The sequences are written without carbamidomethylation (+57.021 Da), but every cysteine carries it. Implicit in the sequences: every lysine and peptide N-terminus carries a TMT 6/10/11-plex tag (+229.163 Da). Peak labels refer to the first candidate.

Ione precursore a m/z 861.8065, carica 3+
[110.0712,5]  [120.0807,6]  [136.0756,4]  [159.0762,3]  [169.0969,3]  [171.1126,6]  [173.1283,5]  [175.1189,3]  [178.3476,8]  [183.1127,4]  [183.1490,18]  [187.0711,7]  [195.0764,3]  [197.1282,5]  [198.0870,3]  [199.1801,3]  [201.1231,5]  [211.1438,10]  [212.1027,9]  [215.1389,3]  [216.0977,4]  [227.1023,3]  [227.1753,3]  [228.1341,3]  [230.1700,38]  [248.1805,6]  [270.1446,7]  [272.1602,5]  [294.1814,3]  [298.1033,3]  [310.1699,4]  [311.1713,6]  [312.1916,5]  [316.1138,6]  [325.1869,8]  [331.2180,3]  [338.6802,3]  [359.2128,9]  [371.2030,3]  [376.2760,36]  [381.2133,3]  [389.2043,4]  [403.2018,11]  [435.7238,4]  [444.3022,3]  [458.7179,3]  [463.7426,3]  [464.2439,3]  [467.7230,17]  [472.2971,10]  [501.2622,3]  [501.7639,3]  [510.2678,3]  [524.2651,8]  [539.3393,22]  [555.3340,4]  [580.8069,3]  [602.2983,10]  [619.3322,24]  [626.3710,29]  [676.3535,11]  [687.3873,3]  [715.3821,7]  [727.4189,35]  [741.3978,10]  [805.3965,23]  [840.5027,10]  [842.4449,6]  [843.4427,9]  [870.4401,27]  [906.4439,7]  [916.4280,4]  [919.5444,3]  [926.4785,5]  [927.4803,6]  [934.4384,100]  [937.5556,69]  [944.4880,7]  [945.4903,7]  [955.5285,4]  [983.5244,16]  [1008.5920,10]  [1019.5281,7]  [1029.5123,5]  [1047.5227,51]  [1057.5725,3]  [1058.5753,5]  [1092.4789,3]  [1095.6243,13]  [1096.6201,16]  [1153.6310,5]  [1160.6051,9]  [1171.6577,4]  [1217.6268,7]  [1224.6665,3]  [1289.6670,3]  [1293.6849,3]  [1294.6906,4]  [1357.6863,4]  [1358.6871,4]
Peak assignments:
  934.44 b_6+
  937.56 y_6+
  1047.52 b_7+
  230.17 cleaved tag
  376.28 y_1+
  727.42 y_4+
  626.37 y_3+
  870.44 b_6-CH4SO+
  619.33 b_3+
  805.40 b_5+
  539.34 y_2+
  183.15 int PL-CO
  983.52 b_7-CH4SO+
  1096.62 y_8+ iso1
  1095.62 y_8+
  676.35 b_4+
  472.30 b_2+
  1008.59 y_7+
  741.40 b_5-CH4SO+
  211.14 int PL
  840.50 y_5+
  1160.61 b_8+
  359.21 b_1+
  187.07 int GE
  1019.53 a_7+
  906.44 a_6+
  1217.63 b_9+
  316.11 int GEE
  171.11 int LG
  173.13 int SL-CO
  197.13 int LT-H2O
  272.16 int ASL
  1153.63 b_9-CH4SO+
  312.19 int PLT
  201.12 int SL
  1029.51 b_7-H2O+
  1358.69 b_11-H2O+ iso1
  216.10 int GAS
  1357.69 b_11-H2O+
  136.08 imm Y
  555.33 b_3-CH4SO+
  916.43 b_6-H2O+
  183.11 int SL-H2O
  215.14 int LT
  298.10 int GEE-H2O
  198.09 int GAS-H2O
  919.54 y_6-H2O+
  331.22 a_1+
  294.18 int PLT-H2O
  159.08 int AS
  1224.67 b_10-CH4SO+
  169.10 int AP
  227.18 int IL
  199.18 int IL-CO
  444.30 a_2+
Match: ELM(ox)GEEILGASLSAPLTSYK (very high)
Modifications: oxidation on M3; Intensity explained: 76%; Protein: Leucine--tRNA ligase, cytoplasmic (LARS1, Q9P2J5); Position in protein: 351-370; Taxon: Homo sapiens; Observed mass: 2582.398 Da; Stretches of unproven order: A10-L12

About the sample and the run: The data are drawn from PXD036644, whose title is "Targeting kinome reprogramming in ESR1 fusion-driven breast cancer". The study's record names Homo sapiens and Mus musculus. Conditions of this sample: material: patient-derived xenograft tumor; clinical group: ER-positive breast cancer; fraction: 05. Digestion was done with trypsin. Instrument: LTQ Orbitrap (fragmentation by HCD).